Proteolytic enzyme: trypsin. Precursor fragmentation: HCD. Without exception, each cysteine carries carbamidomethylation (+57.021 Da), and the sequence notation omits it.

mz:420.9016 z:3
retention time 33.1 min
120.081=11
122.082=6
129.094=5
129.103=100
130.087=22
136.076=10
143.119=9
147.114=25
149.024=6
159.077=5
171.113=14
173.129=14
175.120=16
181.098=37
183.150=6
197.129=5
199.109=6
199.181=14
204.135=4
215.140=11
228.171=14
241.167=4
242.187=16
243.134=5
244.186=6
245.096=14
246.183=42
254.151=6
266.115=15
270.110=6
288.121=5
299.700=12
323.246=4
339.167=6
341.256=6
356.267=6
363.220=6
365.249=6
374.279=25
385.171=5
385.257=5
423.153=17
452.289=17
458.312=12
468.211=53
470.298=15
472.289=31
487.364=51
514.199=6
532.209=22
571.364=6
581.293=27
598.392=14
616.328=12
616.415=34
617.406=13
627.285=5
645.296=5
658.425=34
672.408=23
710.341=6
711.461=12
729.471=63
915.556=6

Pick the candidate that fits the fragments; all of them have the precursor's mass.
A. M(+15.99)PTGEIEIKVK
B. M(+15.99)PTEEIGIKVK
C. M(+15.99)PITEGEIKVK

A, i.e. M(+15.99)PTGEIEIKVK.

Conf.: 99%
Fragment ions: 129.103 [y1-H2O], 468.211 [b5-CH4SO], 487.364 [y4], 246.183 [y2], 181.098 [b2-CH4SO], 581.293 [b6-CH4SO], 147.114 [y1], 374.279 [y3], 130.087 [y1-NH3], 532.209 [b5], 470.298 [internal EIKV], 228.171 [y2-H2O], 598.392 [y5-H2O], 245.096 [b2], 299.700 [y5-H2O^2], 270.110 [internal TGE-H2O], 356.267 [y3-H2O], 244.186 [y4^2], 710.341 [b7-CH4SO], 339.167 [b4-CH4SO], 915.556 [y8], 514.199 [b5-H2O], 365.249 [y6^2], 341.256 [internal IKV], 645.296 [b6], 288.121 [internal TGE], 627.285 [b6-H2O], 385.171 [internal PTGE]